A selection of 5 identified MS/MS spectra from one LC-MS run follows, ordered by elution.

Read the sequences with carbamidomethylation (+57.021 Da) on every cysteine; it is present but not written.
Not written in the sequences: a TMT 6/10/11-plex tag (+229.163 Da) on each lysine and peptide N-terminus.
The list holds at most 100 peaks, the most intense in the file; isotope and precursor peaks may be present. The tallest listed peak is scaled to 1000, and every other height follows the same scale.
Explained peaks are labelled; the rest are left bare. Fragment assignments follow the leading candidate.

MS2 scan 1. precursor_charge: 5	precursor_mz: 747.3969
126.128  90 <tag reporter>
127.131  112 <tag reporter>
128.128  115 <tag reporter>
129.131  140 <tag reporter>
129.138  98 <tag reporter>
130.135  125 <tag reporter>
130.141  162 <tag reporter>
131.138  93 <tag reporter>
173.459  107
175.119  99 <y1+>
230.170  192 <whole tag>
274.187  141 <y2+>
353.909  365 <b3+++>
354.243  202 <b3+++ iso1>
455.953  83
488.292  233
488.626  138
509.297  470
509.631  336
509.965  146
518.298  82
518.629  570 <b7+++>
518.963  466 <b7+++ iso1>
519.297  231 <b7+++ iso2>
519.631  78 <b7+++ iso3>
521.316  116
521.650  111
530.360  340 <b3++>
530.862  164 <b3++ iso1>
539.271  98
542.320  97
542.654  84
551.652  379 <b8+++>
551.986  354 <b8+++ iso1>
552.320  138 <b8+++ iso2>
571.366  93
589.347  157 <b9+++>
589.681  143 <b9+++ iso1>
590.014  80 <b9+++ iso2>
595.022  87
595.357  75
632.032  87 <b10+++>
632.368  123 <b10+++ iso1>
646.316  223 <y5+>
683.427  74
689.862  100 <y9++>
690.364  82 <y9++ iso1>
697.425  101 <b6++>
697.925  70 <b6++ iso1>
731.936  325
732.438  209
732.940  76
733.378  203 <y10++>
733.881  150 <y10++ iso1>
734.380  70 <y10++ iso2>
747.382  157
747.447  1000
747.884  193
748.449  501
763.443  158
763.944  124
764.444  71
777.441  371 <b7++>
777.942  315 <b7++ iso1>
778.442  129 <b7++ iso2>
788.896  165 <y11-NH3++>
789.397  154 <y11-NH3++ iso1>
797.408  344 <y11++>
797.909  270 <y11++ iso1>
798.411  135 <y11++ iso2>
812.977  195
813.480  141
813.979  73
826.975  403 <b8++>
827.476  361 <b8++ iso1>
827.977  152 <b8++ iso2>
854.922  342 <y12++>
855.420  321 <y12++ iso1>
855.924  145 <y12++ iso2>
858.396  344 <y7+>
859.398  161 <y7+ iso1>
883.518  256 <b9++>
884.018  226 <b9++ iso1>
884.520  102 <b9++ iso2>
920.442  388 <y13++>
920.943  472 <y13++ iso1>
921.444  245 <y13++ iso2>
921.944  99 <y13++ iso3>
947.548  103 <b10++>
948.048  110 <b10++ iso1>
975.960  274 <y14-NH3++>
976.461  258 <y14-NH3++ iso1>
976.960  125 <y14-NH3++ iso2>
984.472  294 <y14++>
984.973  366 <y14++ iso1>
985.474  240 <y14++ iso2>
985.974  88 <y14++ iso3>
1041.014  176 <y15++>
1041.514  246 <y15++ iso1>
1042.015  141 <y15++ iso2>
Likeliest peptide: KKN[+0.9840]GNYCVLQMDQSYKPDENEVR
Probability: 98%
Not ruled out: none
Calculated monoisotopic mass: 3731.9423 Da | Intensity explained: 72% | Bond coverage: 14 of 22 | Source protein: Bifunctional purine biosynthesis protein ATIC (ATIC, P31939)

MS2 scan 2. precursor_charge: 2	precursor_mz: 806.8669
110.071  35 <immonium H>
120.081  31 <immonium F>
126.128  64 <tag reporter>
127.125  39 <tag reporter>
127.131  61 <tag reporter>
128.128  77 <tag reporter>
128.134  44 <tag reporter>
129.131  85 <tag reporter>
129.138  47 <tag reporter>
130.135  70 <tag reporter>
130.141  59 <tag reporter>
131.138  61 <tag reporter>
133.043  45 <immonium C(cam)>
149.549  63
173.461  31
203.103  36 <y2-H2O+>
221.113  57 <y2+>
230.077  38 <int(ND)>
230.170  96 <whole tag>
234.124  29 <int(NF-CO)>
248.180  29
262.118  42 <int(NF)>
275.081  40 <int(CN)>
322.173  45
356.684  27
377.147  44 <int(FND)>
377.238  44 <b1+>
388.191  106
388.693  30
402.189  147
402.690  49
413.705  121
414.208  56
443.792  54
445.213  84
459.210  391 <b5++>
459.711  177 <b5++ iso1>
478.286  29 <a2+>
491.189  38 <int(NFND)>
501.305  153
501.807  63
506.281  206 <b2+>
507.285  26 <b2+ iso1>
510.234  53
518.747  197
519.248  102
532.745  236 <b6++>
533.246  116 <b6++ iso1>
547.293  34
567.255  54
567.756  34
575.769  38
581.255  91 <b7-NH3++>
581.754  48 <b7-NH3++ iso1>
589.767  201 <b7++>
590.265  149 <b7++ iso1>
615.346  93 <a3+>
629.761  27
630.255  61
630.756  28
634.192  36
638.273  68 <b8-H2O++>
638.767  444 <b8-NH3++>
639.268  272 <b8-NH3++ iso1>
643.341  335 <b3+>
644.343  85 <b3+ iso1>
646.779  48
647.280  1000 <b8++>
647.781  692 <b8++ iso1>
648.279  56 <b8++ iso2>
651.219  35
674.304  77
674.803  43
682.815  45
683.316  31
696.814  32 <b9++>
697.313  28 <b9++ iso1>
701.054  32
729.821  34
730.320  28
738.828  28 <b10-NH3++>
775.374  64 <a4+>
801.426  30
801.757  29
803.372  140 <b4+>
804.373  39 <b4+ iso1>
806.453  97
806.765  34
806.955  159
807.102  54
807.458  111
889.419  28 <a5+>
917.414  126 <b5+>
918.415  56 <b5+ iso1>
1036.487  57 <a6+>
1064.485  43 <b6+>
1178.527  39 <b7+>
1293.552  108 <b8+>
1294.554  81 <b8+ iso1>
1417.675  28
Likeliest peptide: FEHCNFNDVTT
Probability: 99%
Not ruled out: none
Calculated monoisotopic mass: 1611.7190 Da | Intensity explained: 72% | Bond coverage: 9 of 10 | Source protein: CD59 glycoprotein (CD59, P13987)

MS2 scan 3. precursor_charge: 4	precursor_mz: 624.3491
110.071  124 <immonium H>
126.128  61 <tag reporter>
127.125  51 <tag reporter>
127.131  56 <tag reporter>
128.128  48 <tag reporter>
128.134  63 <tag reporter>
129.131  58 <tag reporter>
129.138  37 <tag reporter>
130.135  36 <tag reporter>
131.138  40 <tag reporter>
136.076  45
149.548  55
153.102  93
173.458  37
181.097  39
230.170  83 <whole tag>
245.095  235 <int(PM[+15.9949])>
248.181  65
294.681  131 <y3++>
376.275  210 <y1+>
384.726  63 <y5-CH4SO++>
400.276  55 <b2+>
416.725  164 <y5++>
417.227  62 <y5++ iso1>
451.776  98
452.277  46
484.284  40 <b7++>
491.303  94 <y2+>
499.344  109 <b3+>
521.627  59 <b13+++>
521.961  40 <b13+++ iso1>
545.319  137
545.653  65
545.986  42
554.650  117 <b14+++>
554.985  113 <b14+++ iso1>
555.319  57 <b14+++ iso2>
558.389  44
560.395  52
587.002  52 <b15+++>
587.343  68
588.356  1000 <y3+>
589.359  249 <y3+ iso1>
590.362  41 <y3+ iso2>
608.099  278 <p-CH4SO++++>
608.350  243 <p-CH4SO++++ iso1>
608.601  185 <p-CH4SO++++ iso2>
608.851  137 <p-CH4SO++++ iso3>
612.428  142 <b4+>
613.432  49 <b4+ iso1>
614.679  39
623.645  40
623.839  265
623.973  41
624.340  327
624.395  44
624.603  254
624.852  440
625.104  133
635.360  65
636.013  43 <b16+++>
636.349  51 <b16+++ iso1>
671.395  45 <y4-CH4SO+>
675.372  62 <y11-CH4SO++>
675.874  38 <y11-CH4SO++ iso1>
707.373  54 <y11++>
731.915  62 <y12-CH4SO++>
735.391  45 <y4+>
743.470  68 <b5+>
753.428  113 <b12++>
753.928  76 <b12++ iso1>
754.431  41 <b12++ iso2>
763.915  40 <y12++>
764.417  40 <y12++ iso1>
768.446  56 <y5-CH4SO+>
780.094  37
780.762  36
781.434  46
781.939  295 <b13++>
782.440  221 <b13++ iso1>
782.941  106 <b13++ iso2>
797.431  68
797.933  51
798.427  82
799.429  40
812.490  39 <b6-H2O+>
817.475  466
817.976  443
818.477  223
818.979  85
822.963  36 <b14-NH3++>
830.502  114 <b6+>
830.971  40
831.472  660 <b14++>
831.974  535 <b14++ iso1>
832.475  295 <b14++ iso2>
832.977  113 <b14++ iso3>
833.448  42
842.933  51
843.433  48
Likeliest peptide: AVVLMSHLGRPDGVPM[+15.9949]PDK selected as M+1
Probability: 99%
Not ruled out: none
Calculated monoisotopic mass: 2492.3649 Da | Intensity explained: 65% | Bond coverage: 14 of 18 | Source protein: Phosphoglycerate kinase 2 (PGK2, P07205)

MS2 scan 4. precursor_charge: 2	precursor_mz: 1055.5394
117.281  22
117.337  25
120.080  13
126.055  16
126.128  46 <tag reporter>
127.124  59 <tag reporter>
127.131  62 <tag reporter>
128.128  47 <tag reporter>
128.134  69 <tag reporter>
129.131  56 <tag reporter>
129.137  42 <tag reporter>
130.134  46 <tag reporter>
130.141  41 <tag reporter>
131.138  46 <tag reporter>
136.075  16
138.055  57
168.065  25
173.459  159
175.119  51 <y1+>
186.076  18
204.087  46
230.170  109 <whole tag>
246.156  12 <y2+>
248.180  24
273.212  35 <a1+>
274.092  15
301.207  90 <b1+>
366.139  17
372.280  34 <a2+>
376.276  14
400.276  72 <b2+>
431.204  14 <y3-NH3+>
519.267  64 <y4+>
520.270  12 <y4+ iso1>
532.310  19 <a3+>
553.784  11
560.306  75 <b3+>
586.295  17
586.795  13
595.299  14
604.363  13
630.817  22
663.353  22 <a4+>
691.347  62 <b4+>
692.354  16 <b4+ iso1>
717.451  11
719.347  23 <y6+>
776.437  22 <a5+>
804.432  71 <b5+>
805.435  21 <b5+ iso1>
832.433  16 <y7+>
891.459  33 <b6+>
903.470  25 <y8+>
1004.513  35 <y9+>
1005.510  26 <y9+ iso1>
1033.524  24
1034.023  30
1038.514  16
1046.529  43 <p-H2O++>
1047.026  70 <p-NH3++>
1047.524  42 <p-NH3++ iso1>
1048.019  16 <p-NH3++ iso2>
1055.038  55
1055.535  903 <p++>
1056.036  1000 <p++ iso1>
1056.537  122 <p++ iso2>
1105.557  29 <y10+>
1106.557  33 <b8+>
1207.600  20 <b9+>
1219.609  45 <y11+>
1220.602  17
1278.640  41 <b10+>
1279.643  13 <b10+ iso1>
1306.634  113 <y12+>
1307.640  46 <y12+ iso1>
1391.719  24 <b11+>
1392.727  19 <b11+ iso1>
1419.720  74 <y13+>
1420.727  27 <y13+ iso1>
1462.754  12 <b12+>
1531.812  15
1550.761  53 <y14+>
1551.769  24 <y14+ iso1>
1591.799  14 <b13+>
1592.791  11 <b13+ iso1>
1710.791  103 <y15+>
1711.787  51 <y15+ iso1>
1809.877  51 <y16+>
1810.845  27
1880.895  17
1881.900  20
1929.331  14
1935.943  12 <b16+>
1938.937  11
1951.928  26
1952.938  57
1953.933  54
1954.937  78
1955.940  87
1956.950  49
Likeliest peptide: AVCMLSNTTAIAEAW[+15.9949]AR
Probability: 90%
Not ruled out: none
Calculated monoisotopic mass: 2109.0550 Da | Intensity explained: 79% | Bond coverage: 15 of 16

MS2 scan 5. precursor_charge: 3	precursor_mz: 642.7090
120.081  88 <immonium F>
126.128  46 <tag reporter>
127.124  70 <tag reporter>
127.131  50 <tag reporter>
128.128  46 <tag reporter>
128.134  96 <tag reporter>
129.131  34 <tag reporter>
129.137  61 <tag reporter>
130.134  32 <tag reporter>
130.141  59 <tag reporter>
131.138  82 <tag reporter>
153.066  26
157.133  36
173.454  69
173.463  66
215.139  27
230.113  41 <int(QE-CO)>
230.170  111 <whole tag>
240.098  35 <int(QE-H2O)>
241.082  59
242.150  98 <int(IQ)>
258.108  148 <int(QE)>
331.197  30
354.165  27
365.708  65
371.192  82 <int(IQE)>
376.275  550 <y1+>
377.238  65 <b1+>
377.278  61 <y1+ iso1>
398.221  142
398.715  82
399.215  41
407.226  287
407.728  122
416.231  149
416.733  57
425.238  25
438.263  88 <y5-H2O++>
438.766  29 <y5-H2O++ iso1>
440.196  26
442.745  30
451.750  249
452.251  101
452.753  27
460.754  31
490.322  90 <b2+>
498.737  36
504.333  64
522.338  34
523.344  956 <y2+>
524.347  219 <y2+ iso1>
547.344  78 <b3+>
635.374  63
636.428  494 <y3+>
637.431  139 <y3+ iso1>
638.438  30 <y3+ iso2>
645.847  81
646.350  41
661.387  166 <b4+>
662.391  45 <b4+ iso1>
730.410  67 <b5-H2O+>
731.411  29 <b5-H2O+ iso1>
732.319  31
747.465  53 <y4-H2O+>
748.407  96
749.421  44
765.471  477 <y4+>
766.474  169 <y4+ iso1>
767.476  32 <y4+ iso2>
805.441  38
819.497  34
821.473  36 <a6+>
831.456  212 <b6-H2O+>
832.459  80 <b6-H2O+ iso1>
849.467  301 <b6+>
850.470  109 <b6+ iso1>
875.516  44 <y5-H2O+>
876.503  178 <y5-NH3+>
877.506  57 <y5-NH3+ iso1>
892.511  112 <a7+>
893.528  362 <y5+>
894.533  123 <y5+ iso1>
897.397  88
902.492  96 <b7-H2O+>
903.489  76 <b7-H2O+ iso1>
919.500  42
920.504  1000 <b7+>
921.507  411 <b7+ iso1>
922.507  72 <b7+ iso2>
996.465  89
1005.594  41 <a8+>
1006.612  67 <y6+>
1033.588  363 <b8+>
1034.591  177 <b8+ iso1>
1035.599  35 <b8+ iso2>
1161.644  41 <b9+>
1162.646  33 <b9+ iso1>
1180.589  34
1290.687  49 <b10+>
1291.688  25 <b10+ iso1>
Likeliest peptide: FIGNSTAIQELFK
Probability: 99%
Not ruled out: none
Calculated monoisotopic mass: 1925.1028 Da | Intensity explained: 78% | Bond coverage: 11 of 12

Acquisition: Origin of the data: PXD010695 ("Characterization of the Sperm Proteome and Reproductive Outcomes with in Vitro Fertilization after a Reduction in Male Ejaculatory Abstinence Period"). Sample from Homo sapiens. The sample: material: sperm from semen; clinical group: normal. Protein cleavage by trypsin. The instrument in this experiment was Orbitrap Fusion; ions were fragmented by HCD.